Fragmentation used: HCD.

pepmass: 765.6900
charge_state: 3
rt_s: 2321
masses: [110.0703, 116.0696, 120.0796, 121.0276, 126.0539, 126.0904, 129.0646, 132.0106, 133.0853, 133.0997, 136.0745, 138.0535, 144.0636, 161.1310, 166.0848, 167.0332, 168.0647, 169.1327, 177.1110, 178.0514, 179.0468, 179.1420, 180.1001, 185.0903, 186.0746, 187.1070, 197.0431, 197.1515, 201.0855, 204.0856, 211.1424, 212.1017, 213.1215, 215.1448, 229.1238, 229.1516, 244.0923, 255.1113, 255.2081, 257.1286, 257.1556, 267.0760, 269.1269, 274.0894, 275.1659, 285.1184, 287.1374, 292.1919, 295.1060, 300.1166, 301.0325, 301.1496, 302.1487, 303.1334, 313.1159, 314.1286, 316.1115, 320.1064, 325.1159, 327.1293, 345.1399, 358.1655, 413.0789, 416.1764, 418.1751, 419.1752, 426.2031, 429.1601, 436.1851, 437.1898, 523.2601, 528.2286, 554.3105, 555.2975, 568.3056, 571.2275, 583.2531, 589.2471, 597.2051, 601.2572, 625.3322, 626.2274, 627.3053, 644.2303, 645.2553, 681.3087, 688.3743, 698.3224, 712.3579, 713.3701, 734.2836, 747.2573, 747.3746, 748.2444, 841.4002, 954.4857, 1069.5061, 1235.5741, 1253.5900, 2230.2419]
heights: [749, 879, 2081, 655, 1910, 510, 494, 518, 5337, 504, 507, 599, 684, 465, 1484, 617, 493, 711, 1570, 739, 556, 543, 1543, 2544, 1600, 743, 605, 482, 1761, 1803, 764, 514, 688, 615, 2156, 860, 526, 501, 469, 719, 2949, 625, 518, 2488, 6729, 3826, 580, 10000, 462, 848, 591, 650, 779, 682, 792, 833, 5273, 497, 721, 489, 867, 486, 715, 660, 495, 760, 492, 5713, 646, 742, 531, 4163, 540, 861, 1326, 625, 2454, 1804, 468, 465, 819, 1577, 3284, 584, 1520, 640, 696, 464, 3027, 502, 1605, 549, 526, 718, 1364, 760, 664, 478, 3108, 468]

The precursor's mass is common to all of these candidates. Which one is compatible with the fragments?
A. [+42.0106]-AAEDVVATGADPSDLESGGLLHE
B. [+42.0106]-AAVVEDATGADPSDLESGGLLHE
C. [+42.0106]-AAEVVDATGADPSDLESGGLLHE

The answer is [+42.0106]-AAEDVVATGADPSDLESGGLLHE, option A.

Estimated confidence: near certain, 99%
Annotation:
m/z 110.0703: Imm-H
m/z 185.0903: b_2
m/z 244.0923: int. GAD
m/z 285.1184: y_2
m/z 300.1166: int. DPS
m/z 301.1496: int. ATGA
m/z 314.1286: b_3
m/z 316.1115: int. AED
m/z 345.1399: int. TGAD
m/z 429.1601: b_4
m/z 528.2286: b_5
m/z 568.3056: y_5
m/z 625.3322: y_6
m/z 627.3053: b_6
m/z 698.3224: b_7
m/z 712.3579: y_7
m/z 841.4002: y_8
m/z 954.4857: y_9
m/z 1069.5061: y_10
m/z 1235.5741: y_12-H2O
m/z 1253.5900: y_12